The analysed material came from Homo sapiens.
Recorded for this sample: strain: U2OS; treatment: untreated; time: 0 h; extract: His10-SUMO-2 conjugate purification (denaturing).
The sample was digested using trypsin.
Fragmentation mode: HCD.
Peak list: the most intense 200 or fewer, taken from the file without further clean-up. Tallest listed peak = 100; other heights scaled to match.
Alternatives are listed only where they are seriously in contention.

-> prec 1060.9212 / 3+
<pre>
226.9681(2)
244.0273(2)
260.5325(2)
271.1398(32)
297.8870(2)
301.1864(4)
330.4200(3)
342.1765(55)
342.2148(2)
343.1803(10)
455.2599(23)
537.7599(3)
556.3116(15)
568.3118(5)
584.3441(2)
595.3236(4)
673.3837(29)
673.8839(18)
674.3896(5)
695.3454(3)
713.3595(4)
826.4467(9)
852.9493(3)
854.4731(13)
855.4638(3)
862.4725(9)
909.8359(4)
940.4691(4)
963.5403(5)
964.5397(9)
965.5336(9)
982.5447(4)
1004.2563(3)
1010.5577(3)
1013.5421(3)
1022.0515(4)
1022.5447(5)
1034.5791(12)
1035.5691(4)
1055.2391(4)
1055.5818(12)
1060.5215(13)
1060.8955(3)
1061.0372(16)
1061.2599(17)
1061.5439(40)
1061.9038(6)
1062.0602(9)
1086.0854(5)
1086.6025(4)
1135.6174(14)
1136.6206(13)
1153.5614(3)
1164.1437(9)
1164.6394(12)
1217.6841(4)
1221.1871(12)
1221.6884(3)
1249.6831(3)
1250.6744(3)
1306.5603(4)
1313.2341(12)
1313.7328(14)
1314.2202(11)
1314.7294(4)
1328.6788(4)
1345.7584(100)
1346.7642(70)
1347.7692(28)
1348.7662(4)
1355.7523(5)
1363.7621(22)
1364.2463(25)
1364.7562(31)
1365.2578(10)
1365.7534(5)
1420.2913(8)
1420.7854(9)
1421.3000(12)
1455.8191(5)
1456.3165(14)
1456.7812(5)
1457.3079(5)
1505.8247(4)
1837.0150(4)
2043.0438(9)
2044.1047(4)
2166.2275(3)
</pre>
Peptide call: (+43.01)-QVAITGQLGVKPQTGNSIPLTATNFRIQGK
ID confidence: 0.90
Modified residues: carbamylation on the N-terminus; Monoisotopic mass: 3179.7415 Da; Error: +0.1 ppm; Explained intensity: 69%; Protein match: Nuclear factor related to kappa-B-binding protein (NFRKB, Q6P4R8)
Fragment assignments: 301.1864 = y5++, 862.4725 = y7, 963.5403 = y8, 1034.5791 = y9, 1135.6174 = y10, 568.3118 = y10++, 1345.7584 = y12, 673.3837 = y12++, 1022.0515 = y19++, 1086.0854 = y20++, 1164.1437 = y22++, 1313.2341 = y25++, 1420.2913 = y27++, 1455.8191 = y28++, 271.1398 = b2, 342.1765 = b3, 455.2599 = b4, 556.3116 = b5, 854.4731 = b8, 1010.5577 = b10, 1363.7621 = b13, 584.3441 = y5-NH3, 964.5397 = y18-H2O++, 1013.5421 = y19-NH3++, 595.3236 = b6-H2O, 1217.6841 = b12-H2O, 852.9493 = b17-H2O++, 1055.2391 = precursor-NH3+++, 343.1803 = b3 13C, 673.8839 = y12++ 13C, 674.3896 = y12++ 13C2, 1022.5447 = y19++ 13C, 1055.5818 = precursor-NH3+++ 13C, 1136.6206 = y10 13C, 1164.6394 = y22++ 13C, 1313.7328 = y25++ 13C, 1346.7642 = y12 13C, 1347.7692 = y12 13C2, 1348.7662 = y12 13C3, 1364.7562 = b13 13C, 1365.7534 = b13 13C2, 1420.7854 = y27++ 13C, 1456.3165 = y28++ 13C